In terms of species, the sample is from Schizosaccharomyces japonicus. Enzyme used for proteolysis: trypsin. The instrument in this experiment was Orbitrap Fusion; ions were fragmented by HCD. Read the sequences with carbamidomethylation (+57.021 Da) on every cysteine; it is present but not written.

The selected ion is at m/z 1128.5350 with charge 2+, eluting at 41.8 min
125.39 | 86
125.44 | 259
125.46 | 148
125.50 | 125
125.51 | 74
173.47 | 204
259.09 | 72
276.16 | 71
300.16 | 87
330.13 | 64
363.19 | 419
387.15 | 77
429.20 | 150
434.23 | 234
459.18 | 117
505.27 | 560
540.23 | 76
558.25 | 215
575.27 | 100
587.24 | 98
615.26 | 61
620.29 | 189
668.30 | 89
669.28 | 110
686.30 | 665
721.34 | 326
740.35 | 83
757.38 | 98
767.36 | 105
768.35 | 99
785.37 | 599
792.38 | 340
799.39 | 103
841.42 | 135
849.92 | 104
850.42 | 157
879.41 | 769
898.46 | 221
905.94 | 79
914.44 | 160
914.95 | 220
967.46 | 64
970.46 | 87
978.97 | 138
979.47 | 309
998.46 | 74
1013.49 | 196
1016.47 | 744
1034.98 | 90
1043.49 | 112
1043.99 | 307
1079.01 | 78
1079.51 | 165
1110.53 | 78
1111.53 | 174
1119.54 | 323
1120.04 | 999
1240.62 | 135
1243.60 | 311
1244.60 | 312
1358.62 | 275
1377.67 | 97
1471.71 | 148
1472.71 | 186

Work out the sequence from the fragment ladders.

The precursor ion (m/z 1128.5350, charge 2+) has a neutral mass of 2255.055 Da.

y series (read from the C-terminus; start 19.018, water plus a proton):
y2 276.16: +257.14 = possibly E + K, or R + T (order not shown)
y3 363.19: +87.03 = S
y4 434.23: +71.04 = A
y5 505.27: +71.04 = A
y6 620.29: +115.02 = D
y7 721.34: +101.05 = T
y8 792.38: +71.04 = A
y9 879.41: +87.03 = S
y10 1016.47: +137.06 = H
y12 1243.60: +227.13 = possibly A + R, or L/I + N, or Q + V (order not shown)
y13 1358.62: +115.02 = D
y14 1471.71: +113.09 = L/I
From the last y ion to the whole peptide (MH+): 784.35 = residues not identified by this step

b ladder as read from the N-terminus, with a proton (1.007) as the base:
b? 300.16: +299.15 = possibly L/I + W (order not shown)
b? 429.20: +129.04 = E
b? 558.25: +129.05 = E
b? 686.30: +128.05 = Q
b? 785.37: +99.07 = V
b? 898.46: +113.09 = L/I
b? 1013.49: +115.03 = D
b? 1240.62: +227.13 = possibly A + R, or L/I + N, or Q + V (order not shown)
b? 1377.67: +137.05 = H

What the steps support is (299.15 Da)EEQVLD(227.13 Da)HSATDAAS(257.14 Da); they leave the rest open. Leu and Ile weigh the same, so both are written L.

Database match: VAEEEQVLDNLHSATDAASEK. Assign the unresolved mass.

The gap of 299.15 is VAE, calculated 299.148.
The gap of 227.13 is NL, calculated 227.127.
The gap of 257.14 is EK, calculated 257.138.
Its calculated mass is 2255.055 Da, and the precursor gives 2255.055.

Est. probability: 0.99
Labelled peaks:
* 259.09 = internal EE
* 276.16 = y2+
* 300.16 = b3+
* 330.13 = internal AEE
* 363.19 = y3+
* 387.15 = internal EEQ
* 429.20 = b4+
* 434.23 = y4+
* 459.18 = internal AEEE
* 505.27 = y5+
* 540.23 = b5-H2O+
* 558.25 = b5+
* 620.29 = y6+
* 668.30 = b6-H2O+
* 669.28 = b6-NH3+
* 686.30 = b6+
* 721.34 = y7+
* 757.38 = a7+
* 767.36 = b7-H2O+
* 785.37 = b7+
* 792.38 = y8+
* 841.42 = y16-NH3++
* 849.92 = y16++
* 850.42 = y16++ M+1
* 879.41 = y9+
* 898.46 = b8+
* 905.94 = y17-NH3++
* 914.44 = y17++
* 914.95 = y17++ M+1
* 970.46 = y18-NH3++
* 978.97 = y18++
* 979.47 = y18++ M+1
* 998.46 = y10-H2O+
* 1013.49 = b9+
* 1016.47 = y10+
* 1034.98 = y19-NH3++
* 1043.49 = y19++
* 1079.01 = y20++
* 1079.51 = y20++ M+1
* 1119.54 = precursor-H2O++
* 1120.04 = precursor-NH3++
* 1240.62 = b11+
* 1243.60 = y12+
* 1244.60 = y12+ M+1
* 1358.62 = y13+
* 1377.67 = b12+
* 1471.71 = y14+
* 1472.71 = y14+ M+1